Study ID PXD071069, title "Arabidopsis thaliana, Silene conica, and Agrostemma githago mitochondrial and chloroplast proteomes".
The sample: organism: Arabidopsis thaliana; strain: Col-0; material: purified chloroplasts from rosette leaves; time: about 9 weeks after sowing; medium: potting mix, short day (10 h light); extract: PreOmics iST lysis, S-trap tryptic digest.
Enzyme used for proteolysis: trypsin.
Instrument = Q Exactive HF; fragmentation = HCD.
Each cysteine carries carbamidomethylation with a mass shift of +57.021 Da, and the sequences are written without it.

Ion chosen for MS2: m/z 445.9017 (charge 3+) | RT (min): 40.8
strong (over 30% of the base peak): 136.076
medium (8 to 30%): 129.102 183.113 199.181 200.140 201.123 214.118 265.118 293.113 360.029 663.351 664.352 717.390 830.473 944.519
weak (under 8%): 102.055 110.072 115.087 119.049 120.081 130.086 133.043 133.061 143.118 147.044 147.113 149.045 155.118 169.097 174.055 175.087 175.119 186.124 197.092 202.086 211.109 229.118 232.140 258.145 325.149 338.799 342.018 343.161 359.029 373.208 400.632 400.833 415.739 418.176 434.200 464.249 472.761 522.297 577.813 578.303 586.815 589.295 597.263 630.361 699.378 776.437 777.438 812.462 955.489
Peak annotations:
mz,ion
147.11,y(1) +K
373.21,y(3) +PE
630.36,y(5) +TR
717.39,y(6) +S
830.47,y(7) +L
415.74,y(7)++
944.52,y(8) +N
472.76,y(8)++
522.30,y(9)++ +V
586.82,y(10)++ +E
293.11,b(2) +YE
129.10,y(1)-H2O
130.09,y(1)-NH3
258.15,y(2)-H2O
699.38,y(6)-H2O
812.46,y(7)-H2O
464.25,y(8)-NH3++
577.81,y(10)-H2O++
578.30,y(10)-NH3++
265.12,a(2)
183.11,internal LS-H2O
186.12,internal VN-CO
201.12,internal LS
211.11,internal EV-H2O
214.12,internal VN
229.12,internal EV
325.15,internal EVN-H2O
343.16,internal EVN
102.06,imm(E)
136.08,imm(Y)
Putative peptide: YEVNLSTRPEK
Estimated probability: 99%
PTMs: none | Formula: C58H94N16O20 | Matched intensity: 68% | Cleavages seen: 8 of 10 | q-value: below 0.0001 | Neutral mass: 1334.683 Da | Residues the ladder does not order: T7-R8, P9-E10